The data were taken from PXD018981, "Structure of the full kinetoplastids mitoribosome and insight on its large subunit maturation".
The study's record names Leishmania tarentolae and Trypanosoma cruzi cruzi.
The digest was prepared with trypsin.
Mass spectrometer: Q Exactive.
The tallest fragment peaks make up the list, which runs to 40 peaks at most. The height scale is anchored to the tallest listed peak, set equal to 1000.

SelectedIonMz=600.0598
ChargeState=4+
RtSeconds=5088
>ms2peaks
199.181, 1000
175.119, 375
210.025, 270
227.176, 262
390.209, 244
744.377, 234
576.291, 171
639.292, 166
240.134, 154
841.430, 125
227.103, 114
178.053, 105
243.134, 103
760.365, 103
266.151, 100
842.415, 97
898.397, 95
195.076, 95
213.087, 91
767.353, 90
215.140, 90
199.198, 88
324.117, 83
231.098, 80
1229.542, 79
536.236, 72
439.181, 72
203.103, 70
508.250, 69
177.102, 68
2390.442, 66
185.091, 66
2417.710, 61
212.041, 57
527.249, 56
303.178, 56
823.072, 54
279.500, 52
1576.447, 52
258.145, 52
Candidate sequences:
1. IIETEKGIQRPPHMQMAFDR (90%)
Formula: C104H169N31O30S2
Theoretical neutral mass: 2396.2093 Da
Matched intensity: 52%
Bond coverage: 7 of 19
Protein: 50s ribosomal protein L17, putative (LtaPh_1601600, A0A640KIQ7)
Location: 273-292
Species: Leishmania tarentolae
Order not shown by the fragments: E3-K6, G7-H13, A17-D19
Labelled peaks:
y1	175.119
a2	199.181
int ET-CO	203.103
int ET-H2O	213.087
int IE-CO	215.140
b2	227.176
int ET	231.098
int EK-H2O	240.134
int IE	243.134
int EK	258.145
y4	508.250
y5	639.292
y6	767.353
y14²⁺	842.415
y7	898.397